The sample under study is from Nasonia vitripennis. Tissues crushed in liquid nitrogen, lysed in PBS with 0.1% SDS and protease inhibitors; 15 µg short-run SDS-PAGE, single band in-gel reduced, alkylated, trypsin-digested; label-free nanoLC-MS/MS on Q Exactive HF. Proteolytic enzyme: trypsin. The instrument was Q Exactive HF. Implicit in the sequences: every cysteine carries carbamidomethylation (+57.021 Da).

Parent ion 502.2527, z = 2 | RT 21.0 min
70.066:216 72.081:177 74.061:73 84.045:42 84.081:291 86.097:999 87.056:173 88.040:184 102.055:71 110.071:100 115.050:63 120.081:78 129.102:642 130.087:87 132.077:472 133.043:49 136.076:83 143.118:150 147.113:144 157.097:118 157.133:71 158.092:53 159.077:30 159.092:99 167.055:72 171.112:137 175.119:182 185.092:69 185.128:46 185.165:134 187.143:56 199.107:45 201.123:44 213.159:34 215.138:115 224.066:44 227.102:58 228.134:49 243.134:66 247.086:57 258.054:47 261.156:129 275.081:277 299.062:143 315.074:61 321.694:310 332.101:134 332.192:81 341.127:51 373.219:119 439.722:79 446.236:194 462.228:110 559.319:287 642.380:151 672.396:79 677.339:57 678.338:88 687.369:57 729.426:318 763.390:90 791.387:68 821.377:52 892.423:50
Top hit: NCGIINANK [very strong, 99%]
Calculated mass: 1002.4917 Da | Mass error: -0.8 ppm | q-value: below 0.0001 | From protein: CLIP domain-containing serine protease (100115458, A0A7M6UD29) | Location: 115-123 | Stretches of unproven order: N1-C2
Peak annotations:
147.113,y1
261.156,y2
332.192,y3
446.236,y4
559.319,y5
729.426,y7
275.081,b2
332.101,b3
129.102,y1-H2O
130.087,y1-NH3
258.054,b2-NH3
315.074,b3-NH3
87.056,a1
247.086,a2
84.081,imm(K-NH3)
86.097,imm(L/I)
133.043,imm(C(cam))